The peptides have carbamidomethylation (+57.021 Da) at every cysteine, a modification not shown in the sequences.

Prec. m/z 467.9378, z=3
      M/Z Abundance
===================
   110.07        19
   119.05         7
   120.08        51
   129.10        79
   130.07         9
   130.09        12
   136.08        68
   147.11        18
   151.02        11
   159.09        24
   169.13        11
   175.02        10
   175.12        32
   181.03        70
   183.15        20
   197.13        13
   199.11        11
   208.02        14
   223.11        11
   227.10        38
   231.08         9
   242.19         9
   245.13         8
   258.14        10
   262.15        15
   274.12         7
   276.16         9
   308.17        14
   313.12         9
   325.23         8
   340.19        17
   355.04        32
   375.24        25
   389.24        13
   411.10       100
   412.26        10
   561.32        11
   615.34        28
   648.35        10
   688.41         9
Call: YSLKPVVPELEK
Conf.: 0.90
Modified residues: none
Calculated mass: 1400.7915 Da
Error: +0.0 ppm
Source protein: Phosphoglycerate kinase (pgk-1, P38667)
Residues: 76-87
Order not fixed by the main ion series: Y1-V6, P8-E9
Peak labels: 129.10 = y1-H2O | 130.09 = y1-NH3 | 136.08 = immonium Y | 147.11 = y1 | 223.11 = a2 | 258.14 = y2-H2O | 276.16 = y2 | 308.17 = y5++ | 325.23 = KPV internal | 340.19 = PEL internal | 389.24 = y3 | 615.34 = y5 | 688.41 = b6

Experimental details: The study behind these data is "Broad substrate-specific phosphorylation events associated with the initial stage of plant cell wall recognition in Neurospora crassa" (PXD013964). Species sampled: Neurospora crassa. Proteins were cut into peptides with trypsin. The peptides were measured on Q Exactive.